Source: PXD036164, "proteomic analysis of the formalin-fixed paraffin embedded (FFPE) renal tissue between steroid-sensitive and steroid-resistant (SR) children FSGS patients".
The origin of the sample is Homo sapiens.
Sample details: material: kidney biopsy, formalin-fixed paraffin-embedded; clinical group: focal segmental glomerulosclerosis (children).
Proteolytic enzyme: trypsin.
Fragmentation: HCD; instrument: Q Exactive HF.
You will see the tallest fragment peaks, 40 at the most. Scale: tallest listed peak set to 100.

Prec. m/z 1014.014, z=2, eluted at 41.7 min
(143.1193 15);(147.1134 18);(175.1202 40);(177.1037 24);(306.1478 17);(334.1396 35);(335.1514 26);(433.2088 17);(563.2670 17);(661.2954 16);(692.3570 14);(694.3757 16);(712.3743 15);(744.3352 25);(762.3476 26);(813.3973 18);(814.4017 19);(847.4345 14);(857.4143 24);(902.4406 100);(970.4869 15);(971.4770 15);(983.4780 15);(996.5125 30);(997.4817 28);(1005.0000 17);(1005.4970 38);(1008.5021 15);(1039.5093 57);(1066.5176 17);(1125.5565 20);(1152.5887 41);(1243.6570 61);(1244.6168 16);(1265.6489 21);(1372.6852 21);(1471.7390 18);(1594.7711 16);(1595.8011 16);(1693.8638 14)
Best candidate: [Carbamidomethyl]-FEVNNTILHPEIVEC[Carbamidomethyl]R
Confidence: 0.65
Other contenders: FE[Carbamidomethyl]VNNTILHPEIVEC[Carbamidomethyl]R (confidence 0.05); something unlisted (confidence 0.30)
The site of the modification is ambiguous.
Fragment annotation (best match): 175.1202 is y1, 177.1037 is a1, 306.1478 is a2, 334.1396 is b2, 335.1514 is y2, 433.2088 is b3, 563.2670 is y4, 661.2954 is b5, 744.3352 is b6-H2O, 762.3476 is b6, 847.4345 is y14++, 857.4143 is b7-H2O, 902.4406 is y7, 970.4869 is b8-H2O, 971.4770 is b8-NH3, 1005.0000 is parent-H2O++, 1005.4970 is parent-NH3++, 1039.5093 is y8, 1125.5565 is b9, 1152.5887 is y9, 1265.6489 is y10, 1594.7711 is y13, 1693.8638 is y14